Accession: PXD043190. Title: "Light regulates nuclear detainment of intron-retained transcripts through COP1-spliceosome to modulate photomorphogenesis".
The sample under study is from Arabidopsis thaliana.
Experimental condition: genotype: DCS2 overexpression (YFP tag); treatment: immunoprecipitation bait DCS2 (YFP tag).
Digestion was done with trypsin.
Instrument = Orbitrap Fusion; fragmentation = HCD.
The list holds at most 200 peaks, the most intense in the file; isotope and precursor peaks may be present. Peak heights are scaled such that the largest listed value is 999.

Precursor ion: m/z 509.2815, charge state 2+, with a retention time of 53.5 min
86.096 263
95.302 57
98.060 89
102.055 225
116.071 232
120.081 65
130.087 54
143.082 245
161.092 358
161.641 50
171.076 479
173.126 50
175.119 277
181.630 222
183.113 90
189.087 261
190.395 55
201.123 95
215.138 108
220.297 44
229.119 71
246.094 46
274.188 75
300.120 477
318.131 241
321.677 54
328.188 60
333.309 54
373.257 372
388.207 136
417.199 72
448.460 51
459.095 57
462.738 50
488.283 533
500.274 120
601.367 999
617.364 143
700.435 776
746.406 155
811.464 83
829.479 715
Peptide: TSEVILAER
Reliability: high, 99%
Precursor error: -1.7 ppm
Neutral mass: 1016.548 Da
Peptide ends: one end was not made by the enzyme
Fragment annotation:
m/z 86.096: immonium L/I
m/z 102.055: immonium E
m/z 161.092: a2
m/z 171.076: b2-H2O
m/z 175.119: y1
m/z 189.087: b2
m/z 201.123: int(EV-CO)
m/z 229.119: int(EV)
m/z 300.120: b3-H2O
m/z 318.131: b3
m/z 417.199: b4
m/z 488.283: y4
m/z 500.274: precursor-H2O^2
m/z 601.367: y5
m/z 700.435: y6
m/z 811.464: y7-H2O
m/z 829.479: y7